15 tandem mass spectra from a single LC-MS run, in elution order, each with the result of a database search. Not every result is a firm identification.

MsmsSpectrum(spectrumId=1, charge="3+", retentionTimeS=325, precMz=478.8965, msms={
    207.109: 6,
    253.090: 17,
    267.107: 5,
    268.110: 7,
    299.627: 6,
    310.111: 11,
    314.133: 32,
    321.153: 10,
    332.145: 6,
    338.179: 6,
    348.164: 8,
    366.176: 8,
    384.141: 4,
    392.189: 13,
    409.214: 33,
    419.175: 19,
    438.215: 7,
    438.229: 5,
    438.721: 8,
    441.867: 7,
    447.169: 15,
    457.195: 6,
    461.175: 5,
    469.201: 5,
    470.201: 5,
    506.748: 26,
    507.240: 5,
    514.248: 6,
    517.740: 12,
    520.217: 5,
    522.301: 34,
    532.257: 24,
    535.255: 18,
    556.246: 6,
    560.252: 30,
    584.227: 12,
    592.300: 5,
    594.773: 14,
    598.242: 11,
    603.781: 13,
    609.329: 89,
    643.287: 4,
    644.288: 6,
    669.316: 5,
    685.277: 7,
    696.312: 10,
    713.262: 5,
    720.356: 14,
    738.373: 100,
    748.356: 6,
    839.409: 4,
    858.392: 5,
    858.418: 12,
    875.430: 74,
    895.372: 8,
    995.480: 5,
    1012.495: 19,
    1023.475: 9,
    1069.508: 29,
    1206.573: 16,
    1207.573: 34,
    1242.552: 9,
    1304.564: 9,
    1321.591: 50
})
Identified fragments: 338.179 is y2, 409.214 is y3, 522.301 is y4, 609.329 is y5, 738.373 is y6, 875.430 is y7, 438.215 is y7 2+, 1012.495 is y8, 506.748 is y8 2+, 1069.508 is y9, 535.255 is y9 2+, 1206.573 is y10, 603.781 is y10 2+, 1321.591 is y11, 366.176 is b3, 560.252 is b5, 457.195 is b8 2+, 321.153 is y2-NH3, 392.189 is y3-NH3, 592.300 is y5-NH3, 720.356 is y6-H2O, 858.392 is y7-NH3, 594.773 is y10-H2O 2+, 1304.564 is y11-NH3, 348.164 is b3-H2O, 895.372 is b8-H2O, 1242.552 is b11-H2O, 532.257 is a5, 253.090 is DH internal, 267.107 is HE internal, 310.111 is DHG internal, 332.145 is HGH internal, 447.169 is DHGH internal, 469.201 is HGHH internal
Suggested sequence: IDHGHHESIAYR
Estimated confidence: 0.99
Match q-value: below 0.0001 | Order not shown by the fragments: Y11-R12

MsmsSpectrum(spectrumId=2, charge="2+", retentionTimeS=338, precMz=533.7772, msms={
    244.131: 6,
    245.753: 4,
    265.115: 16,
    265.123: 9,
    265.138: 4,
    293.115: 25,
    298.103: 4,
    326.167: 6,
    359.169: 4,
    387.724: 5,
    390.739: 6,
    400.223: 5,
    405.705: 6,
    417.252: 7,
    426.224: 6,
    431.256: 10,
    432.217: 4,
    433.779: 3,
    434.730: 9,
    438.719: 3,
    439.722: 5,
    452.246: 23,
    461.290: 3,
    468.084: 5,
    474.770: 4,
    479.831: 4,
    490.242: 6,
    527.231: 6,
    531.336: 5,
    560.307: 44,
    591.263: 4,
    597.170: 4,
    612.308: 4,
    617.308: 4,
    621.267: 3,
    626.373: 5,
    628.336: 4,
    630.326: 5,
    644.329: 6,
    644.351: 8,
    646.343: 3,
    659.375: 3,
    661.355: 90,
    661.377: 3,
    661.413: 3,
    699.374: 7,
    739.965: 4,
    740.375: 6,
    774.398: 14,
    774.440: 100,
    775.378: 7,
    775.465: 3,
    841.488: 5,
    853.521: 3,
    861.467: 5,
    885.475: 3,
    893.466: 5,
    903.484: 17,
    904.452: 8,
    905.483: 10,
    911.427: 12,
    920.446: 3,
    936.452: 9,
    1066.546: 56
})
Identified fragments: 560.307 is y4, 661.355 is y5, 774.440 is y6, 387.724 is y6 2+, 903.484 is y7, 452.246 is y7 2+, 293.115 is b2, 920.446 is b7, 644.329 is y5-NH3, 885.475 is y7-H2O, 265.115 is a2, 1066.546 is parent
Suggested sequence: YEITEQRK
Estimated confidence: 0.99
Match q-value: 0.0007 | Order not shown by the fragments: E5-R7

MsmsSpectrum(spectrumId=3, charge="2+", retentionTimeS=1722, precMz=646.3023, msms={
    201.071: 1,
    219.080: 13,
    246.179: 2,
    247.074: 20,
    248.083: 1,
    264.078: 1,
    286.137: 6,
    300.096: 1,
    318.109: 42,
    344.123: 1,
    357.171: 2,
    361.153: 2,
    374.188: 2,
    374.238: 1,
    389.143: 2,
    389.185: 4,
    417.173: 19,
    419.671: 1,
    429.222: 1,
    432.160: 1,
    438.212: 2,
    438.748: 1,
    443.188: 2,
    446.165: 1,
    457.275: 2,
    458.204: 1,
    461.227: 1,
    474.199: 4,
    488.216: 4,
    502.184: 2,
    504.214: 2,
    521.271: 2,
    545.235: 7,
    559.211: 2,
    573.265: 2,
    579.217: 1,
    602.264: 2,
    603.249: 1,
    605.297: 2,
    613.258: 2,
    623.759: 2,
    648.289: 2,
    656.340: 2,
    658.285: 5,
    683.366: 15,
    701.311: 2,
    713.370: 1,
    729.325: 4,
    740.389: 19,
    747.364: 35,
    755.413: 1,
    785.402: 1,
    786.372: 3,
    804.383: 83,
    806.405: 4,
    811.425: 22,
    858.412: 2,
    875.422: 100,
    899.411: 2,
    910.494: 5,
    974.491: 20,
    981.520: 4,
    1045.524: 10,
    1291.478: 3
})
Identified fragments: 246.179 is y2, 374.238 is y3, 521.271 is y4, 747.364 is y6, 374.188 is y6 2+, 804.383 is y7, 875.422 is y8, 438.212 is y8 2+, 974.491 is y9, 1045.524 is y10, 247.074 is b2, 318.109 is b3, 417.173 is b4, 488.216 is b5, 545.235 is b6, 457.275 is y4-CH4SO, 683.366 is y6-CH4SO, 740.389 is y7-CH4SO, 786.372 is y7-H2O, 811.425 is y8-CH4SO, 910.494 is y9-CH4SO, 300.096 is b3-H2O, 219.080 is a2, 389.185 is a4
Suggested sequence: DMAVAGPEM(ox)QVK
Estimated confidence: 0.99
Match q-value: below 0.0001 | Order not shown by the fragments: D1-M2, P7-E8, V11-K12

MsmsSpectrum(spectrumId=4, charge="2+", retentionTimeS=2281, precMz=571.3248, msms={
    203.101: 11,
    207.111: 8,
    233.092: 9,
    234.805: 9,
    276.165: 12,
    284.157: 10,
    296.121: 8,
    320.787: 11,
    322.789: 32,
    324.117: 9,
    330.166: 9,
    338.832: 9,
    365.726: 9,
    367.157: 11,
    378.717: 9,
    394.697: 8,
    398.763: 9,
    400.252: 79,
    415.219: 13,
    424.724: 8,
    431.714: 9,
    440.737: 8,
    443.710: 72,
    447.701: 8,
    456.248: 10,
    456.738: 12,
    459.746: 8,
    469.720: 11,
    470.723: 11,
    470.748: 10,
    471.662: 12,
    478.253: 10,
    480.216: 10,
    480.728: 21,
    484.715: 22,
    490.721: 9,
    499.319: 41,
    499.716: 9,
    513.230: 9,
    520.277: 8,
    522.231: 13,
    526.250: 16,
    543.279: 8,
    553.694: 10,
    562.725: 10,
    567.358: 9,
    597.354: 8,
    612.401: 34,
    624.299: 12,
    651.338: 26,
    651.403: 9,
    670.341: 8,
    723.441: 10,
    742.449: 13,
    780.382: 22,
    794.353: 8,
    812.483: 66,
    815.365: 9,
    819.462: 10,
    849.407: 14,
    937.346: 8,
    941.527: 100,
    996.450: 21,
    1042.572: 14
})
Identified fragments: 400.252 is y4, 499.319 is y5, 612.401 is y6, 812.483 is y8, 941.527 is y9, 1042.572 is y10, 330.166 is b3, 723.441 is y7-H2O
Suggested sequence: VTEAEIVPVGK
Estimated confidence: 0.99
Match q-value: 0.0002 | Order not shown by the fragments: A4-E5, P8-K11

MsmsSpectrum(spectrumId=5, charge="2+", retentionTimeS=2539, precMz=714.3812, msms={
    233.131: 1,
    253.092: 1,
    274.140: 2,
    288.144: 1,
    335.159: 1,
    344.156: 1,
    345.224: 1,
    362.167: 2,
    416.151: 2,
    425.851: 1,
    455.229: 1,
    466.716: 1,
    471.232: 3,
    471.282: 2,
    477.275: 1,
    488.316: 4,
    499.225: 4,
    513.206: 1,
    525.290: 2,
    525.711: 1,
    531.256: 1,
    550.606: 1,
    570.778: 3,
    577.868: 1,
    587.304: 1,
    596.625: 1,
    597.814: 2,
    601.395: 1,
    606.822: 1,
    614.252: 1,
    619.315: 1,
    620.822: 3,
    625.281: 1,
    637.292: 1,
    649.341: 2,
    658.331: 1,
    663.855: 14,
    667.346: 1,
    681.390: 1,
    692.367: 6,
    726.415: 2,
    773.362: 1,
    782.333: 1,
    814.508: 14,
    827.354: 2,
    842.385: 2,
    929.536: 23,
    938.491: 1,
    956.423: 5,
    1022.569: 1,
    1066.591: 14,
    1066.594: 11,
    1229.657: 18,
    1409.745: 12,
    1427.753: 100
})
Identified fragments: 488.316 is y4, 601.395 is y5, 814.508 is y7, 929.536 is y8, 1066.594 is y9, 1229.657 is y10, 663.855 is y11 2+, 362.167 is b3, 499.225 is b4, 614.252 is b5, 827.354 is b7, 570.778 is b10 2+, 471.282 is y4-NH3, 525.290 is y9-NH3 2+, 606.822 is y10-NH3 2+, 344.156 is b3-H2O, 471.232 is a4, 1427.753 is parent, 416.151 is YHD internal, 513.206 is PYHD internal
Suggested sequence: TPYHDVNIVTIR
Estimated confidence: 0.99
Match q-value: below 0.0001 | Order not shown by the fragments: V6-N7, V9-T10, I11-R12

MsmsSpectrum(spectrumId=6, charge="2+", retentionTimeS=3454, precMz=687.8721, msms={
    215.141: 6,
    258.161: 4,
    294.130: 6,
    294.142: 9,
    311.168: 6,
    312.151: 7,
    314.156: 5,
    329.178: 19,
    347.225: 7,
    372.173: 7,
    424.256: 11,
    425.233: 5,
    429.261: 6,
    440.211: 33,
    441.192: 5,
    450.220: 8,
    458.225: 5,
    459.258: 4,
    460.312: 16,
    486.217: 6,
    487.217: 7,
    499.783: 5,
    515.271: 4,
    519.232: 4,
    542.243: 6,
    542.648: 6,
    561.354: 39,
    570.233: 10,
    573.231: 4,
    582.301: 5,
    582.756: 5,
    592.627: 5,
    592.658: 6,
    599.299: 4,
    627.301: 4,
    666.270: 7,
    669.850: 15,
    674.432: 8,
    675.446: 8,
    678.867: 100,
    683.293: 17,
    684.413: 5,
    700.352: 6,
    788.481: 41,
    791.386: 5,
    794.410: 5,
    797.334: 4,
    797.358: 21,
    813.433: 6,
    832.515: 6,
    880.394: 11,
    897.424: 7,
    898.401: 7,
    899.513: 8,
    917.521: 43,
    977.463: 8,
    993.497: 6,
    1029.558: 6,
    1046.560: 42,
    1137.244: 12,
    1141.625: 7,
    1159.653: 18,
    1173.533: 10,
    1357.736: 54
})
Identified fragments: 347.225 is y3, 460.312 is y4, 561.354 is y5, 674.432 is y6, 788.481 is y7, 917.521 is y8, 459.258 is y8 2+, 1046.560 is y9, 1159.653 is y10, 329.178 is b3, 458.225 is b4, 899.513 is y8-H2O, 515.271 is y9-NH3 2+, 1141.625 is y10-H2O, 311.168 is b3-H2O, 312.151 is b3-NH3, 440.211 is b4-H2O, 441.192 is b4-NH3, 570.233 is b5-NH3, 683.293 is b6-H2O, 797.358 is b7-NH3, 897.424 is b8-H2O, 898.401 is b8-NH3, 678.867 is parent-H2O 2+, 372.173 is LEE internal, 486.217 is LEEN internal
Suggested sequence: QSLEENITILSK
Estimated confidence: 0.99
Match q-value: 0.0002 | Order not shown by the fragments: Q1-S2, L10-K12

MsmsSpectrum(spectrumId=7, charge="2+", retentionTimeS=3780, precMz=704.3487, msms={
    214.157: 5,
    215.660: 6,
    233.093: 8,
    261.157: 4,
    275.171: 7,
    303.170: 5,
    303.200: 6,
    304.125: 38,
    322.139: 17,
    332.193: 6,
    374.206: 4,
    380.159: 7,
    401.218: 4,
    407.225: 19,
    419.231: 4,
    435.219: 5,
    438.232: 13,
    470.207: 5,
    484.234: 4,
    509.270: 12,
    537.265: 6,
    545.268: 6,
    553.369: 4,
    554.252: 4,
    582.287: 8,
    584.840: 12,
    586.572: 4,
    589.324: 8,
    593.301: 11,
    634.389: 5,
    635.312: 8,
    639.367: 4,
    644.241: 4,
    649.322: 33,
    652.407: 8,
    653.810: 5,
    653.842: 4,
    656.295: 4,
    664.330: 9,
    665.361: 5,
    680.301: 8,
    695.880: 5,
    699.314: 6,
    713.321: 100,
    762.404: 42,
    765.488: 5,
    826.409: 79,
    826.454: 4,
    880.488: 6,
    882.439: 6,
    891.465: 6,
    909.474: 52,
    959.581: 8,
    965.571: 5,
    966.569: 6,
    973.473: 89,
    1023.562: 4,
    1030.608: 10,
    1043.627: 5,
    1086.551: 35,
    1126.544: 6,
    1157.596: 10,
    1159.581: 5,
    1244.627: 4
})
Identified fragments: 275.171 is y3, 438.232 is y4, 509.270 is y5, 656.295 is y6, 713.321 is y7, 826.409 is y8, 973.473 is y9, 1086.551 is y10, 1157.596 is y11, 1244.627 is y12, 322.139 is b3, 435.219 is b4, 582.287 is b5, 649.322 is y7-CH4SO, 909.474 is y9-CH4SO, 233.093 is b2-H2O, 304.125 is b3-H2O, 1126.544 is b11-CH4SO, 407.225 is a4, 261.157 is LF internal, 332.193 is ALF internal
Suggested sequence: YSALFLGM(ox)AYGAK
Estimated confidence: 0.99
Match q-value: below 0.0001 | Order not shown by the fragments: G11-K13

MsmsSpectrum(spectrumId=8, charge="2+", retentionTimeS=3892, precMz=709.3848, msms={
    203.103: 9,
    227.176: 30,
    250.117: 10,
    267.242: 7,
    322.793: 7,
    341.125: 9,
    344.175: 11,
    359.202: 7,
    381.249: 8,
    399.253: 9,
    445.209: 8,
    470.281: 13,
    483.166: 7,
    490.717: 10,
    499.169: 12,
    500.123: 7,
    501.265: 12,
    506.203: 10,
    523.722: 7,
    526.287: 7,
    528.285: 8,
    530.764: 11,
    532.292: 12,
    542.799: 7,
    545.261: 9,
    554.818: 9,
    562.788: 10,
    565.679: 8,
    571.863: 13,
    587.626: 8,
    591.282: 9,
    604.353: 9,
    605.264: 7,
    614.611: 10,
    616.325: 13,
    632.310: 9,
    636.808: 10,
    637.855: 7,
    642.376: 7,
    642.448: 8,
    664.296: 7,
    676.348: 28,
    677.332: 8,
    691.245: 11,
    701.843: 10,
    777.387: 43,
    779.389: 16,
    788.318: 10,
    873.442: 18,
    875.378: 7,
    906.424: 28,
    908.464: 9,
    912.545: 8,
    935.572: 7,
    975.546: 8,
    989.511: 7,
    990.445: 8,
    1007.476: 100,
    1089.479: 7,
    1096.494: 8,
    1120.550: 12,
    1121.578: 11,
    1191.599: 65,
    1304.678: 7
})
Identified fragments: 676.348 is y5, 777.387 is y6, 906.424 is y7, 1007.476 is y8, 1120.550 is y9, 1191.599 is y10, 1304.678 is y11, 227.176 is b2, 445.209 is y7-NH3 2+, 990.445 is y8-NH3
Suggested sequence: ILALTETC(cam)LVER
Estimated confidence: 0.99
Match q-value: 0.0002 | Order not shown by the fragments: C8-R12

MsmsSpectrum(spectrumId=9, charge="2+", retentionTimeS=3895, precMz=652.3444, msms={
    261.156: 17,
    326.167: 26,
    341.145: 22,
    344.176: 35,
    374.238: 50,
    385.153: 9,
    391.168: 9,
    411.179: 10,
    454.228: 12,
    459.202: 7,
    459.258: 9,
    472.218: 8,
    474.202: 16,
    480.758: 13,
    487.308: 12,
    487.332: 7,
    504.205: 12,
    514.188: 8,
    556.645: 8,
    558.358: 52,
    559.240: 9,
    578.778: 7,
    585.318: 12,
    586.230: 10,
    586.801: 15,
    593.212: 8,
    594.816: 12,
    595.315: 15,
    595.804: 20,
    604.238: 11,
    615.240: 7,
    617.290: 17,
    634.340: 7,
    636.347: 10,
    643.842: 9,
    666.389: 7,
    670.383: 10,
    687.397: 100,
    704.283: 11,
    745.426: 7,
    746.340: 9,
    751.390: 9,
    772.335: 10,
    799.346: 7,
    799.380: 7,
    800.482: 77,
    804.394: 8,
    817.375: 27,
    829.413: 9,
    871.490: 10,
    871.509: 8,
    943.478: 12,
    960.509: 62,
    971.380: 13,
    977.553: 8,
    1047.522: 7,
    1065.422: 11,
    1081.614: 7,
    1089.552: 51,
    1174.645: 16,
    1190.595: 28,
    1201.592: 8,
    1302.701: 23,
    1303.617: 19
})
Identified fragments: 261.156 is y2, 374.238 is y3, 558.358 is y5, 687.397 is y6, 800.482 is y7, 960.509 is y8, 480.758 is y8 2+, 1089.552 is y9, 1190.595 is y10, 595.804 is y10 2+, 344.176 is b3, 504.205 is b4, 617.290 is b5, 746.340 is b6, 817.375 is b7, 943.478 is y8-NH3, 586.801 is y10-H2O 2+, 326.167 is b3-H2O
Suggested sequence: LTEC(cam)LEAILNK
Estimated confidence: 0.99
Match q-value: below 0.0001 | Order not shown by the fragments: N10-K11

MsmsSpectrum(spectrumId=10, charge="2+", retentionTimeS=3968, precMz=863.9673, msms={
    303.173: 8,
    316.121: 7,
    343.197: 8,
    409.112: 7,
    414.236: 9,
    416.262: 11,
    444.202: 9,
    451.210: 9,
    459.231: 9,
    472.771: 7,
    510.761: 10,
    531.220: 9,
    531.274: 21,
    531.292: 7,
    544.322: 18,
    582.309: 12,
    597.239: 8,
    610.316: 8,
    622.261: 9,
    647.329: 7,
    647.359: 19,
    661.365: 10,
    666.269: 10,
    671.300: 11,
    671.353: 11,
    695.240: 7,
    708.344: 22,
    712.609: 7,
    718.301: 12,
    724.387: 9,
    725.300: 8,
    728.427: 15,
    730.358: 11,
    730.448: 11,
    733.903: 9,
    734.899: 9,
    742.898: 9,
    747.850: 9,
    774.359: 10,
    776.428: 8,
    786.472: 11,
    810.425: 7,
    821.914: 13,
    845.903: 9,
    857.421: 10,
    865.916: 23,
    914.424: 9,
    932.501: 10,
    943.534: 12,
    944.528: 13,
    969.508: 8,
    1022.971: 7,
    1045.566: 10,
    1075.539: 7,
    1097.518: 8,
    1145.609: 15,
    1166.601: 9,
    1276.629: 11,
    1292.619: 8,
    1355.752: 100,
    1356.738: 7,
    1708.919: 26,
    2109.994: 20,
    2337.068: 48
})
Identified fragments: 303.173 is y3, 416.262 is y4, 544.322 is y5, 728.427 is y7, 943.534 is y9, 1145.609 is y11, 1355.752 is y13, 742.898 is y14 2+, 582.309 is b5, 733.903 is y14-H2O 2+, 451.210 is b4-H2O, 1166.601 is b11-NH3
Suggested sequence: EIEPITTSQALQIAGR
Estimated confidence: 0.90
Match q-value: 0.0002 | Order not shown by the fragments: E1-I2, P4-I5, S8-Q9, A10-L11, A14-R16

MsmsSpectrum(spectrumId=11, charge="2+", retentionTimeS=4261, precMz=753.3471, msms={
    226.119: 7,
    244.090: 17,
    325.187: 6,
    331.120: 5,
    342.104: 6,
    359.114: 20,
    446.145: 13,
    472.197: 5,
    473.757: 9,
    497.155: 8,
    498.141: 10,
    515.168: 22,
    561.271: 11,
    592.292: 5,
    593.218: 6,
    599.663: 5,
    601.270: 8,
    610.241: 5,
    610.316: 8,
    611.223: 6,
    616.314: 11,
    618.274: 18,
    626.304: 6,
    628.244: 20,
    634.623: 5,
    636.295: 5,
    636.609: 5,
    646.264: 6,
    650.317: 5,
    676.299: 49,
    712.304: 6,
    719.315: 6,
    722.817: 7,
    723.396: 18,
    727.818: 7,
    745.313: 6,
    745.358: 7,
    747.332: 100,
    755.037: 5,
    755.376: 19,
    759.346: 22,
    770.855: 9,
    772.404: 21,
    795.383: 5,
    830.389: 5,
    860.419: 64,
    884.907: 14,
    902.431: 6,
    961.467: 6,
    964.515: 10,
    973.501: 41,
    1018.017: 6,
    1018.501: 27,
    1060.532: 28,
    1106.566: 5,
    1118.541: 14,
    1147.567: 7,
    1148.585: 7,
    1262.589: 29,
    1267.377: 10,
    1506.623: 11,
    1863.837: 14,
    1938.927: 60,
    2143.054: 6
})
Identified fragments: 561.271 is y4, 676.299 is y5, 747.332 is y6, 860.419 is y7, 973.501 is y8, 1060.532 is y9, 1147.567 is y10, 1262.589 is y11, 244.090 is b2, 359.114 is b3, 446.145 is b4, 646.264 is b6, 759.346 is b7, 830.389 is b8, 515.168 is b5-H2O, 628.244 is b6-H2O, 331.120 is a3
Suggested sequence: DQDSSLLADWAER
Estimated confidence: 0.90
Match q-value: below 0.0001 | Order not shown by the fragments: D1-Q2, W10-R13

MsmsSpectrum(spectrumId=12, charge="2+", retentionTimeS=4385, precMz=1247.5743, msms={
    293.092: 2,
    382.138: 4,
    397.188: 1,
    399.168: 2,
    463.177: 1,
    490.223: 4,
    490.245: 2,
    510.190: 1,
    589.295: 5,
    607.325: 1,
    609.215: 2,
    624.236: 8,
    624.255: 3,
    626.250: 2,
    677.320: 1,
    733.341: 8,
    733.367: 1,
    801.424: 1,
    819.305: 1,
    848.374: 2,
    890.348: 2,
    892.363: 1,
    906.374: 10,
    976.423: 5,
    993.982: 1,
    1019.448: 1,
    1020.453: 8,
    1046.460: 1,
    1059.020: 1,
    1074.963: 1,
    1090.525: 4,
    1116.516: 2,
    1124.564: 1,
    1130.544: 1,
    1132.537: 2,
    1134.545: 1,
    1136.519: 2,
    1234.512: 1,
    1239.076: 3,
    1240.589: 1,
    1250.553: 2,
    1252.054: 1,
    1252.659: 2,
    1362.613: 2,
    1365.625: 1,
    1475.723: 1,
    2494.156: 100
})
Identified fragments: 490.223 is y4, 589.295 is y5, 733.341 is y7, 848.374 is y8, 976.423 is y9, 1362.613 is y12, 1475.723 is y13, 1130.544 is y20 2+, 382.138 is b3, 510.190 is b4, 624.236 is b5, 906.374 is b8, 1019.448 is b9, 1132.537 is b10, 1239.076 is parent-NH3 2+, 2494.156 is parent
Suggested sequence: AYM(ox)QNPNAIILC(cam)IQDGSVDAER
Estimated confidence: 0.99
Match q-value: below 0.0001 | Order not shown by the fragments: A1-Y2, P6-A8, L11-I13, G16-S17, D19-R22

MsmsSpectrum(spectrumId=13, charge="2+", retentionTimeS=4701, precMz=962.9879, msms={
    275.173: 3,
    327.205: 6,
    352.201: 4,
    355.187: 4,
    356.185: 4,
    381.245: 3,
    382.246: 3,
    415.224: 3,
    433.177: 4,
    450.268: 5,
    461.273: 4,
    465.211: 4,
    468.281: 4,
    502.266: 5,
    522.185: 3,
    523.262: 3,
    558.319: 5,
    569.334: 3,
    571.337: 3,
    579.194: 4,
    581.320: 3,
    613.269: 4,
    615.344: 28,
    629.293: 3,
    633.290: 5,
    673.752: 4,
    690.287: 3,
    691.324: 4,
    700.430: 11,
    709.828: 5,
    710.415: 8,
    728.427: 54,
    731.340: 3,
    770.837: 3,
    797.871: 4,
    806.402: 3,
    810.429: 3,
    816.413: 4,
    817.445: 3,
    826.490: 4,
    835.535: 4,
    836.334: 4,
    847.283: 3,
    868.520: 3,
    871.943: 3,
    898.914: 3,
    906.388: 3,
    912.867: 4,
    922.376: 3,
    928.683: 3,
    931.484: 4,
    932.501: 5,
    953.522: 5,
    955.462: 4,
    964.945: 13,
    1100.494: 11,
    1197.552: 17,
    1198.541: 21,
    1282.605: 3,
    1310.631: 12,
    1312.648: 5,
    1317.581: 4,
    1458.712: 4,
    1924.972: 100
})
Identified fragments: 1100.494 is y10, 1197.552 is y11, 1310.631 is y12, 468.281 is b5, 615.344 is b6, 728.427 is b7, 816.413 is y8-CH4SO, 450.268 is b5-H2O, 710.415 is b7-H2O, 700.430 is a7, 1924.972 is parent, 381.245 is PGII internal
Suggested sequence: SPGIIFIPGYISNM(ox)NGTK
Estimated confidence: 0.60

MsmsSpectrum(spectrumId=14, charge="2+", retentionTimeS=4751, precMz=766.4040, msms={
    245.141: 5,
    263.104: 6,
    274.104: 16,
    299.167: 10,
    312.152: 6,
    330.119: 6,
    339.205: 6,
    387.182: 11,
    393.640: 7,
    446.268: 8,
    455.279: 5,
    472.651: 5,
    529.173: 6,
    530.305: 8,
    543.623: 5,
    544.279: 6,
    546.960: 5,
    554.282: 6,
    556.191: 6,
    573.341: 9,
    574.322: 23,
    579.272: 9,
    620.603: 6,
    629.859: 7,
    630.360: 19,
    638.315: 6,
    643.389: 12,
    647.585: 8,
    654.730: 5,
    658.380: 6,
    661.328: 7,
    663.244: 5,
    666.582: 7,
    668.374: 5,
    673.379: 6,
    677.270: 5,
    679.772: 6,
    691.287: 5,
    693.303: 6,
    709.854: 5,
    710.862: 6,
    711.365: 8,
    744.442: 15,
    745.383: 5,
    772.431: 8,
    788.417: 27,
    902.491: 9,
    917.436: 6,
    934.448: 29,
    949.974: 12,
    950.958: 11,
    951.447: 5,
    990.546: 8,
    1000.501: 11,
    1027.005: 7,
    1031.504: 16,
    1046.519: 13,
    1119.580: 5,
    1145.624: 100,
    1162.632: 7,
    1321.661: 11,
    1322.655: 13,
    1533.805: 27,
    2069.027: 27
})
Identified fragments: 446.268 is y4, 574.322 is y5, 788.417 is y7, 1145.624 is y10, 629.859 is y11 2+, 274.104 is b3, 387.182 is b4
Suggested sequence: SADLPFLDVQVTAR
Estimated confidence: 0.90
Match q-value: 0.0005 | Order not shown by the fragments: S1-D3, P5-L7, D8-V9, V11-R14
Probable second peptide in the scan: LVSDEM(ox)VLELIEK (2+), giving 691.287 is b6, 744.442 is y6, 990.546 is y8, 1119.580 is y9

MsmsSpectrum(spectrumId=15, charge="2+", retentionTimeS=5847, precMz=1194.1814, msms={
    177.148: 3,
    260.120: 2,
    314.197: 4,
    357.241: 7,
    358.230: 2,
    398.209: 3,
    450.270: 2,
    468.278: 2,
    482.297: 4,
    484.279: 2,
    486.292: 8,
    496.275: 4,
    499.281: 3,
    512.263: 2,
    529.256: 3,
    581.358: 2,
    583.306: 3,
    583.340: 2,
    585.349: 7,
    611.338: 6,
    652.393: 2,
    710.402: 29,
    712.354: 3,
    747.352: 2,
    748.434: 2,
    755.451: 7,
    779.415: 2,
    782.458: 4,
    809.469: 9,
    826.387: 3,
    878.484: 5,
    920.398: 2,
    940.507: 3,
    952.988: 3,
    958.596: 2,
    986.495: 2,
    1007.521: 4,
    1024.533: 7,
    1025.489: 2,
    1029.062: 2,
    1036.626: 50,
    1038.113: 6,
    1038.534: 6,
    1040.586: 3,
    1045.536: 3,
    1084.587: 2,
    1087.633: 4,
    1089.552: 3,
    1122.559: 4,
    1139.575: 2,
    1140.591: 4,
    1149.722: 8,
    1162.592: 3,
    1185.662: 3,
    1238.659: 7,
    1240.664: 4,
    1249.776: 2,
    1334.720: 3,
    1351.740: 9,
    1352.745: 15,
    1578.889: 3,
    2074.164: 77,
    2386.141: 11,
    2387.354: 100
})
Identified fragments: 357.241 is y3, 486.292 is y4, 585.349 is y5, 755.451 is y7, 1036.626 is y10, 1149.722 is y11, 1578.889 is y15, 2074.164 is y20, 482.297 is b5, 611.338 is b6, 710.402 is b7, 809.469 is b8, 1139.575 is b11, 1238.659 is b12, 1351.740 is b13, 468.278 is y4-H2O, 1029.062 is y20-NH3 2+, 878.484 is b9-H2O, 1007.521 is b10-H2O, 1122.559 is b11-NH3, 1334.720 is b13-NH3, 583.340 is a6, 1185.662 is parent-NH3 2+, 2387.354 is parent, 496.275 is PAEVV internal, 583.306 is PAEVVS internal, 1352.745 is b13 isotope
Suggested sequence: TLVPAEVVSENVIPALGLVEPIK
Estimated confidence: 0.90
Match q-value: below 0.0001 | Order not shown by the fragments: T1-V3, P4-A5, S9-N11, P14-L16, G17-L18, P21-K23

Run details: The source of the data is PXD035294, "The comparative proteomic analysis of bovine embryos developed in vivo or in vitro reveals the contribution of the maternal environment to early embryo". The specimen is from Bos taurus. The study compares the proteome of bovine embryos developed in vivo (recovered from superovulated, inseminated donors) with embryos produced in vitro, to assess the maternal contribution to early development. Pools of 4 grade-1 embryos at five stages (4-6 cell, 8-12 cell, morula, compact morula, blastocyst) were analysed by label-free quantitative nanoLC-MS/MS, with 3-4 pools per origin and stage. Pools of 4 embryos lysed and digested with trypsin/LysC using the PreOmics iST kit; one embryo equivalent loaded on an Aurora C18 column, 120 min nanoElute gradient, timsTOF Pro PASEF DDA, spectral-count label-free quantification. Protein cleavage by trypsin. For these measurements the instrument was timsTOF.